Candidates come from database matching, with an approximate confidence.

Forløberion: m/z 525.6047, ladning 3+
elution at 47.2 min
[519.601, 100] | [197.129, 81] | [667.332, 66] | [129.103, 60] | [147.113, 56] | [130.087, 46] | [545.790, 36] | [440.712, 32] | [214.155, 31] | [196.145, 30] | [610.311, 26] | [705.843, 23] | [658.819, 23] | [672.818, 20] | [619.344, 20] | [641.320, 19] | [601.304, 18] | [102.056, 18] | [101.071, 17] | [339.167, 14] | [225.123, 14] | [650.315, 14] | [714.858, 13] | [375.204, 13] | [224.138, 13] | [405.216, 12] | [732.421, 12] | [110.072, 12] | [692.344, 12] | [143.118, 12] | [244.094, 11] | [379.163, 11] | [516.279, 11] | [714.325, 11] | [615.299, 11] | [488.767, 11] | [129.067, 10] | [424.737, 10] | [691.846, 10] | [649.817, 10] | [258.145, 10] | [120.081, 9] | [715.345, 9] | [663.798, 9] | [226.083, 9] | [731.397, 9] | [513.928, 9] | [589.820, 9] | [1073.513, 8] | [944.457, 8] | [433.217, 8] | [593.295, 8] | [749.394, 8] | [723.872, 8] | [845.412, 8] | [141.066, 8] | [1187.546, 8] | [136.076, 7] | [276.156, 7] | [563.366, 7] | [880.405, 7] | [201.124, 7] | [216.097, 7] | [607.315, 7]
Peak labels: {"147.11": "y1 +K", "276.16": "y2 +E", "379.16": "y3 +C", "593.30": "y5 +TL", "749.39": "y6 +R", "375.20": "y6^2", "424.74": "y7^2 +V", "488.77": "y8^2 +Q", "545.79": "y9^2 +N", "610.31": "y10^2 +E", "667.33": "y11^2 +N", "723.87": "y12^2 +L", "714.86": "b12^2", "129.10": "y1-18", "130.09": "y1-17", "258.15": "y2-18", "731.40": "y6-18", "601.30": "y10-18^2", "658.82": "y11-17^2", "224.14": "b2-18", "225.12": "b2-17", "339.17": "b3-17", "589.82": "b10-18^2", "641.32": "b11-18^2", "705.84": "b12-18^2", "101.07": "a1", "214.16": "a2", "519.60": "p-18^3", "216.10": "int NE-28", "226.08": "int NE-18", "244.09": "int NE", "102.06": "Imm-E"}
Candidate peptides: {"QLNENQVRTLCEK": "near certain"}
Calculated monoisotopic mass: 1573.7882 Da
Mass error: +2.6 ppm
Matched intensity: 62%
Cleavages seen: 11 of 12
Source protein: Serine/threonine-protein phosphatase 2A catalytic subunit beta isoform (Ppp2cb, P62715)
Protein's organism: Mus musculus
Neutral mass: 1573.792 Da

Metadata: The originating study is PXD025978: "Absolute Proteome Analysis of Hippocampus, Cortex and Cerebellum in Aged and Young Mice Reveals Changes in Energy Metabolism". The sample was sourced from Mus musculus. Enzyme: trypsin. Instrument: Q Exactive HF; fragmentation: HCD.